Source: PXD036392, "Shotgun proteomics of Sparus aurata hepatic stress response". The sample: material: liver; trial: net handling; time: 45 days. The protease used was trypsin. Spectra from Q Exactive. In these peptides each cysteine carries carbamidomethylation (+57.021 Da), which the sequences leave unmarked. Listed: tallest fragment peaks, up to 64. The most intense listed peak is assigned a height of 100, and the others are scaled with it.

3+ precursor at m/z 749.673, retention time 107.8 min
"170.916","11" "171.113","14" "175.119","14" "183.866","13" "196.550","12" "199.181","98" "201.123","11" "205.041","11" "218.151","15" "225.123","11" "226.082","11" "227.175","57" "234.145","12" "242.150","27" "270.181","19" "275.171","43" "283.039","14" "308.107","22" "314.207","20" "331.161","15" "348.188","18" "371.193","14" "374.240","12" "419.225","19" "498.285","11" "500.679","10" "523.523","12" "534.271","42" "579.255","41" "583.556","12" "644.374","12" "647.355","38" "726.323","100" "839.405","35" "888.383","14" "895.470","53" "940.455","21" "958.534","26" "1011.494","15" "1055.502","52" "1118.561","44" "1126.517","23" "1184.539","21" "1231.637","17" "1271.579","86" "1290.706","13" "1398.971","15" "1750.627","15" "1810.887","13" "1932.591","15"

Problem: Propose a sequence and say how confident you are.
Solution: LQEFTENCVDATIFCANSK
Probability: 99%
Could also be: none

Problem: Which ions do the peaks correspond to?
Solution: 726.323 is y(6), 579.255 is y(5), 839.405 is y(7), 242.150 is b(2), 1126.517 is y(10), 940.455 is y(8), 419.225 is y(4), 348.188 is y(3), 331.161 is y(3)-NH3, 1011.494 is y(9), 371.193 is b(3), 234.145 is y(2), 225.123 is b(2)-NH3

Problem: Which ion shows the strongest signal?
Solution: m/z 726.323 is due to y(6), that is, the last 6 residues (FCANSK), charge 1+.

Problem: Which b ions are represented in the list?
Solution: b2 and b3.

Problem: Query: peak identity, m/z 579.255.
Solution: The peak at m/z 579.255 is y(5): the last 5 residues (CANSK), charge 1+.

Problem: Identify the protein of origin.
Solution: Soluble scavenger receptor cysteine-rich domain-containing protein SSC5D (LOC115573554, A0A671VY82), residues 213 to 231.